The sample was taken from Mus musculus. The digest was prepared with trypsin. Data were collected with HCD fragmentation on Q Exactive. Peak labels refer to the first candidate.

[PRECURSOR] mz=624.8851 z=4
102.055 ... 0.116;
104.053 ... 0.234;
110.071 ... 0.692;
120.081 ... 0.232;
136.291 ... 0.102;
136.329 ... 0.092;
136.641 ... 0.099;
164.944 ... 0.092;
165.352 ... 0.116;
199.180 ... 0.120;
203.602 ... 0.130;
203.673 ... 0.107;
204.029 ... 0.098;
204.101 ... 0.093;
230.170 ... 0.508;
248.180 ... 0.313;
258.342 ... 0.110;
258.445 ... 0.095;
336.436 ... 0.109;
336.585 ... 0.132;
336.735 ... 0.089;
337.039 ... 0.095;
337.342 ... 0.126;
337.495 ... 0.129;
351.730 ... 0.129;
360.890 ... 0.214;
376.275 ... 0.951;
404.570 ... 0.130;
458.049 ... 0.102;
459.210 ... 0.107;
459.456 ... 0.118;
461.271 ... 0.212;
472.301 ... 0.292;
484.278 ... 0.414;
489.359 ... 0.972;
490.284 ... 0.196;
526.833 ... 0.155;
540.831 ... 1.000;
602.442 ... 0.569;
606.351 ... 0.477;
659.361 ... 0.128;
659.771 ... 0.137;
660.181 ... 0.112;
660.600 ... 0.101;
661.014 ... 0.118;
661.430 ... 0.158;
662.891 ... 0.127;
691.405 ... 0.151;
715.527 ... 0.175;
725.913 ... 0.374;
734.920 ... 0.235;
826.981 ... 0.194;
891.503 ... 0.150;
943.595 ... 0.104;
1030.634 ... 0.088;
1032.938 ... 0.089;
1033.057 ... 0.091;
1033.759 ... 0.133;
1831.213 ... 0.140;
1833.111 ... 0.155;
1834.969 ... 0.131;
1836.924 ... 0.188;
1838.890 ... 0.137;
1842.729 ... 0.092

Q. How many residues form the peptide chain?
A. Length: 17 residues.

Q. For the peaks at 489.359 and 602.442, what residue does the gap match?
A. It works out to 113.083, which fits leucine or isoleucine (L/I) (residue mass 113.084).

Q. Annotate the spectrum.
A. y1 +K[TMT6plex] 376.28, y2 +L 489.36, y3 +L 602.44, y4 +I 715.53, b2²⁺ +[TMT6plex]-K[TMT6plex]D 351.73, b5 +GAL 943.60, b5²⁺ 472.30, b6²⁺ +H 540.83, b6³⁺ 360.89, b7²⁺ +M 606.35, b7³⁺ 404.57, b8²⁺ +I 662.89, b9²⁺ +G 691.41, b9³⁺ 461.27, b10²⁺ +S 734.92, b10³⁺ 490.28, b12²⁺ +LA 826.98, b13²⁺ +E 891.50, b10-H2O²⁺ 725.91, imm E 102.06, imm M 104.05, imm H 110.07, cleaved tag 230.17

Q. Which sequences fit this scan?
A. [TMT6plex]-K[TMT6plex]DGALHMIGSLAEILLK[TMT6plex]
Assignment confidence: 99%
Not ruled out: none in contention

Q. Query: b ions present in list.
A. b2, b5, b6, b7, b8, b9, b10, b12 and b13.

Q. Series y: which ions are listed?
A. y1, y2, y3 and y4.